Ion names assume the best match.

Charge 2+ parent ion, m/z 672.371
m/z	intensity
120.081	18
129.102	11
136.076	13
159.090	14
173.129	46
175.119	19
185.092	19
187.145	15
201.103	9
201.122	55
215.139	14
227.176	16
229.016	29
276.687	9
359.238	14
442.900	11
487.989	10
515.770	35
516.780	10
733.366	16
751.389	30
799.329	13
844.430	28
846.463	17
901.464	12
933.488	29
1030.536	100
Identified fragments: y1 +R at 175.119, y3 +AL at 359.238, y6 +QMD at 733.366, y7 +L at 846.463, y8 +S at 933.488, y9 +P at 1030.536, y9++ at 515.770, b2 +SL at 201.122, a2 at 173.129, internal PS at 185.092, internal LL at 227.176
Best hit: SLLPSLQMDALR
Reliability: secure
Mods: none | Molecular formula: C58H102N16O18S | Calculated monoisotopic mass: 1342.7279 Da | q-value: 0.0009 | Protein: Connector enhancer of kinase suppressor of ras 2 (CNKSR2, Q8WXI2) | Residues: 510-521 | Taxon: Homo sapiens | Observed mass: 1342.727 Da | Cleavage: one end was not made by the enzyme | Residues whose order the peaks leave open: S1-L2, Q7-D9, A10-L11

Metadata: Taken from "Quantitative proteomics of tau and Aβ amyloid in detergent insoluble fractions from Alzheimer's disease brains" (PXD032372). Material from Homo sapiens was analysed. Sample conditions: material: frontal cortex; clinical group: Alzheimer's disease. The enzyme used for digestion was trypsin. Note that the data were acquired on Orbitrap Eclipse with HCD fragmentation.